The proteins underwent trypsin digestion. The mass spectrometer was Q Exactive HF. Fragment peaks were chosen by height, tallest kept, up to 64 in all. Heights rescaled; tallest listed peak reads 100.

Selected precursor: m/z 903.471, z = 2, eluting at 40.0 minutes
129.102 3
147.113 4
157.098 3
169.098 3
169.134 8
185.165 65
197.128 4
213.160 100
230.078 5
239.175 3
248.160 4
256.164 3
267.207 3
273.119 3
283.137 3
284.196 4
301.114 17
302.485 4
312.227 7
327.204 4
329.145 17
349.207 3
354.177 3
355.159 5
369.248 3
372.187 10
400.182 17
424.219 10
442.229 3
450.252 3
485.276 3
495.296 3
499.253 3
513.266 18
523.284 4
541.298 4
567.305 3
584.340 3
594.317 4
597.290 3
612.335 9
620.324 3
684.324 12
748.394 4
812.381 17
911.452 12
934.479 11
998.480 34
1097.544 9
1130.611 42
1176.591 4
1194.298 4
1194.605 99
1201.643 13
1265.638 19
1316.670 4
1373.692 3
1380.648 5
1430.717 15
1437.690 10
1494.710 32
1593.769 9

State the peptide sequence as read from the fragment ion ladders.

The precursor appears at m/z 903.471 with charge 2+; its neutral mass is 1804.927 Da.

Start at 19.018 (water plus a proton) and follow the y series from the C-terminus:
y1 147.113: +128.095 = K
y2 248.160: +101.047 = T
y3 349.207: +101.047 = T
y4 450.252: +101.045 = T
y5 597.290: +147.038 = M(+15.99)
y6 684.324: +87.034 = S
y7 812.381: +128.057 = Q
y8 911.452: +99.071 = V
y9 998.480: +87.028 = S
y10 1097.544: +99.064 = V
y11 1194.605: +97.061 = P
y12 1265.638: +71.033 = A
y14 1437.690: +172.052 = maybe D + G; order not shown
y15 1494.710: +57.020 = G
y16 1593.769: +99.059 = V
Taking the last y ion from MH+ leaves 212.17 = maybe L/I + V; order not shown

Take a proton (1.007) as the start and read the b series from the N-terminus:
b2 213.160: +212.153 = maybe L/I + V; order not shown
b3 312.227: +99.067 = V
b4 369.248: +57.021 = G
b6 541.298: +172.050 = maybe D + G; order not shown
b7 612.335: +71.037 = A

What the steps support is [gap 212.153]VG[gap 172.050]APVSVQSM[+15.9949]TTTK; they leave the rest open.

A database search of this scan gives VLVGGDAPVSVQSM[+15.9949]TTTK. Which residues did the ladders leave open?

VL weighs 212.152, for the gap of 212.153.
GD weighs 172.048, for the gap of 172.050.
Peptide mass: 1804.924 Da (calculated).

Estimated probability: 99%
Peaks accounted for:
147.113,y1
248.160,y2
349.207,y3
450.252,y4
597.290,y5
684.324,y6
812.381,y7
911.452,y8
998.480,y9
1097.544,y10
1194.605,y11
1265.638,y12
1437.690,y14
1494.710,y15
1593.769,y16
213.160,b2
312.227,b3
369.248,b4
541.298,b6
612.335,b7
129.102,y1-H2O
620.324,y6-CH4SO
934.479,y9-CH4SO
1176.591,y11-H2O
1201.643,y12-CH4SO
1316.670,y13-CH4SO
1373.692,y14-CH4SO
1430.717,y15-CH4SO
523.284,b6-H2O
185.165,a2
584.340,a7
157.098,int VG
169.098,int AP
169.134,int PV-CO
197.128,int PV
230.078,int GGD
301.114,int GGDA
327.204,int LVGG
329.145,int VGGD